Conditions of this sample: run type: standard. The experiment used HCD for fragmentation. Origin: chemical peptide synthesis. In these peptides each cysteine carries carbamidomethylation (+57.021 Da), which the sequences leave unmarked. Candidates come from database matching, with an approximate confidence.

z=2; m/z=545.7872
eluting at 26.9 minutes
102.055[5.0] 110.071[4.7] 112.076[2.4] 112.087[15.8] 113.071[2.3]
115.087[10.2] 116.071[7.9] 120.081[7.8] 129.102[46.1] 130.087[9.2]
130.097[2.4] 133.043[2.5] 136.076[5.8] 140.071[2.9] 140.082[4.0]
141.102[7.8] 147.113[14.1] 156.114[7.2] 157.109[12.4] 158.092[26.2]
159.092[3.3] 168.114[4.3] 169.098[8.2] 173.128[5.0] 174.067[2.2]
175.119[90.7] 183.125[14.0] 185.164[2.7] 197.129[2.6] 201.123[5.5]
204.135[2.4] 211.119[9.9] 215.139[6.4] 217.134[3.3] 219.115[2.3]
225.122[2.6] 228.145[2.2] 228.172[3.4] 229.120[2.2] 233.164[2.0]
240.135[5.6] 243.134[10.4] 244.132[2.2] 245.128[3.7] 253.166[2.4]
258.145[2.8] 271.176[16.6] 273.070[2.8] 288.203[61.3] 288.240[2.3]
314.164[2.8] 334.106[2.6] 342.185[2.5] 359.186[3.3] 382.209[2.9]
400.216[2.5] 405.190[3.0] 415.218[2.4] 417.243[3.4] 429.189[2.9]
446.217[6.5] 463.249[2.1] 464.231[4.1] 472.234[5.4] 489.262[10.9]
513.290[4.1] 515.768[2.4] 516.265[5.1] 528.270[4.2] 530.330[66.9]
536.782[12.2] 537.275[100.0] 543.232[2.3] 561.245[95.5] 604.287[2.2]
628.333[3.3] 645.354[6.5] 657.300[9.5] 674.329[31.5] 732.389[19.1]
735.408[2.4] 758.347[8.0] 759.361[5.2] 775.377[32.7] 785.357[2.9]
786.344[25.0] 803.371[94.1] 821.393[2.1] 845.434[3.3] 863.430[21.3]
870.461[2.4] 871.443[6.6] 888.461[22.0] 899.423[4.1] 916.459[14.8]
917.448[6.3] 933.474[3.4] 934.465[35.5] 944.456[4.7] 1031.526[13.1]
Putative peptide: RAMSDLELR
Assignment confidence: 99%
Mods: none
Chemical formula: C44H79N15O15S
Monoisotopic mass: 1089.5601 Da
Mass error: -0.2 ppm
Intensity explained: 74%
Bonds covered: 8 of 8
Neutral mass: 1089.560 Da
Order taken from the database: none
Peaks accounted for: y1 at 175.119, y2 at 288.203, y3 at 417.243, y4 at 530.330, y5 at 645.354, y6 at 732.389, y7 at 863.430, y8 at 934.465, b2 at 228.145, b3 at 359.186, b4 at 446.217, b5 at 561.245, b6 at 674.329, b7 at 803.371, b8 at 916.459, y1-18 at 157.109, y1-17 at 158.092, y2-17 at 271.176, y3-17 at 400.216, y5-17 at 628.333, y8-17 at 917.448, b2-17 at 211.119, b4-17 at 429.189, b5-18 at 543.232, b6-17 at 657.300, b7-18 at 785.357, b7-17 at 786.344, b8-17 at 899.423, a7 at 775.377, a8 at 888.461, precursor-18^2 at 536.782, precursor-17^2 at 537.275, DL-28 internal at 201.123, LE-28 internal at 215.139, LE-18 internal at 225.122, DL internal at 229.120, LE internal at 243.134, MSD internal at 334.106, immonium E at 102.055, immonium R-17 at 112.087